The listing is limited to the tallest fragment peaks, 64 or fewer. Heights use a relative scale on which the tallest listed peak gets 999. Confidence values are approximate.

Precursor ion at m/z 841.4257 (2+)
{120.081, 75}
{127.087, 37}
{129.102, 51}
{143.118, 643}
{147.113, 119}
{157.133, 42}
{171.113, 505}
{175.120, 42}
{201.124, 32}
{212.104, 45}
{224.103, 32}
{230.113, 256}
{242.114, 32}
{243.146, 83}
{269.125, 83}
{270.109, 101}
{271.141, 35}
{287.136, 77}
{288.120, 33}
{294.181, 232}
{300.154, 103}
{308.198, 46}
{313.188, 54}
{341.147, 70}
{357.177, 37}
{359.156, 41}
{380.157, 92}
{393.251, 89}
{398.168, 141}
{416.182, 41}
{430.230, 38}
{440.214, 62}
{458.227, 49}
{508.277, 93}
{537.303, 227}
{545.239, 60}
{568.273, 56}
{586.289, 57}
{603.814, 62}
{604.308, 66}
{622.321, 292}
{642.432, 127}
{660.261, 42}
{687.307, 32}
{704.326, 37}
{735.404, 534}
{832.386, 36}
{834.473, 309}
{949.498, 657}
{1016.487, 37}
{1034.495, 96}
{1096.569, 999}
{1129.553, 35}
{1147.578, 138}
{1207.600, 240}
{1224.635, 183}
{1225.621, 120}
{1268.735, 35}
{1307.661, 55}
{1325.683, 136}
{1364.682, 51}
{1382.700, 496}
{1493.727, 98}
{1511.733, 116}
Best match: AVEGTQFDVLNDVFK
Chance of being right: 99%
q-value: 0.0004
Protein match: Large ribosomal subunit protein uL10 (rplJ, Q9HWC7)
Stretches of unproven order: A1-V2
Labelled peaks:
{120.081, 75} "immonium F"
{127.087, 37} "unknown"
{129.102, 51} "y1-H2O"
{143.118, 643} "a2"
{147.113, 119} "y1"
{157.133, 42} "unknown"
{171.113, 505} "b2"
{175.120, 42} "unknown"
{201.124, 32} "unknown"
{212.104, 45} "internal TQ-H2O"
{224.103, 32} "unknown"
{230.113, 256} "internal TQ"
{242.114, 32} "unknown"
{243.146, 83} "unknown"
{269.125, 83} "internal GTQ-H2O"
{270.109, 101} "internal EGT-H2O"
{271.141, 35} "unknown"
{287.136, 77} "internal GTQ"
{288.120, 33} "internal EGT"
{294.181, 232} "y2"
{300.154, 103} "b3"
{308.198, 46} "unknown"
{313.188, 54} "unknown"
{341.147, 70} "unknown"
{357.177, 37} "b4"
{359.156, 41} "unknown"
{380.157, 92} "unknown"
{393.251, 89} "y3"
{398.168, 141} "unknown"
{416.182, 41} "unknown"
{430.230, 38} "a5"
{440.214, 62} "b5-H2O"
{458.227, 49} "b5"
{508.277, 93} "y4"
{537.303, 227} "unknown"
{545.239, 60} "unknown"
{568.273, 56} "b6-H2O"
{586.289, 57} "b6"
{603.814, 62} "y10-H2O²⁺"
{604.308, 66} "y5-H2O"
{622.321, 292} "y5"
{642.432, 127} "unknown"
{660.261, 42} "unknown"
{687.307, 32} "unknown"
{704.326, 37} "unknown"
{735.404, 534} "y6"
{832.386, 36} "unknown"
{834.473, 309} "y7"
{949.498, 657} "y8"
{1016.487, 37} "unknown"
{1034.495, 96} "unknown"
{1096.569, 999} "y9"
{1129.553, 35} "unknown"
{1147.578, 138} "unknown"
{1207.600, 240} "y10-NH3"
{1224.635, 183} "y10"
{1225.621, 120} "unknown"
{1268.735, 35} "unknown"
{1307.661, 55} "y11-H2O"
{1325.683, 136} "y11"
{1364.682, 51} "y12-H2O"
{1382.700, 496} "y12"
{1493.727, 98} "y13-H2O"
{1511.733, 116} "y13"

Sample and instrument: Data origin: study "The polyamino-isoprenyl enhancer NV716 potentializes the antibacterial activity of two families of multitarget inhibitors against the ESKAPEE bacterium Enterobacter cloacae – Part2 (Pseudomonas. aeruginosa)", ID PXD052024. The sample under study is from Pseudomonas aeruginosa BWHPSA046. The sample: strain: PAO1; material: total cell lysate; extract: streptavidin enrichment of desthiobiotin-clicked proteins. enzyme=trypsin. The instrument was Q Exactive Plus. Where isotope peaks gave a fragment's charge, it was converted to its singly charged m/z.